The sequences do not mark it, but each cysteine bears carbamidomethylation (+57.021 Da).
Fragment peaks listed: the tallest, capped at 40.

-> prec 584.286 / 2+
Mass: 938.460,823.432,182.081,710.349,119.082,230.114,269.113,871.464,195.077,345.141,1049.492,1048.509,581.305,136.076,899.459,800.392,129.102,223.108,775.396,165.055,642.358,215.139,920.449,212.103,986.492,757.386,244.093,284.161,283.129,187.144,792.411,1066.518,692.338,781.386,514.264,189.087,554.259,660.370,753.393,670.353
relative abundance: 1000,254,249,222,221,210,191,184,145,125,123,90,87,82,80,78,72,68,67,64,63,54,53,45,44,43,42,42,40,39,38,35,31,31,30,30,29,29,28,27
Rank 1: TQDIERGVSY (prob. 0.99)
PTMs: none | Elemental formula: C49H78N14O19 | Calculated monoisotopic mass: 1166.5568 Da | Intensity explained: 74% | Backbone bonds with an ion: 8 of 9 | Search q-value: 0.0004 | Protein match: Probable aconitate hydratase, mitochondrial (aco-2, P34455) | Position in protein: 76-85 | Measured neutral mass: 1166.557 Da | Residues whose order the peaks leave open: R6-G7
Peak identities:
136.076 → immonium Y
182.081 → y1+
212.103 → b2-H2O+
230.114 → b2+
244.093 → QD internal
269.113 → y2+
345.141 → b3+
514.264 → DIER internal
581.305 → y5+
692.338 → y6-H2O+
710.349 → y6+
800.392 → b7+
823.432 → y7+
871.464 → a8+
899.459 → b8+
920.449 → y8-H2O+
938.460 → y8+
986.492 → b9+
1048.509 → y9-H2O+
1049.492 → y9-NH3+
1066.518 → y9+

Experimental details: This sample is of Caenorhabditis elegans origin. The sample: strain: syp-4::ha(ie29); gfp::cosa-1(meIs8); genotype: HA-tagged SYP-4, GFP-tagged COSA-1; material: meiotic nuclei from germline; time: young adult (48 hours after L1); medium: peptone-enriched nematode growth medium with E. coli OP50; treatment: bait: anti-HA antibody (SYP-4::HA); extract: anti-HA immunoprecipitation, in-gel digestion. The proteins had been digested by chymotrypsin.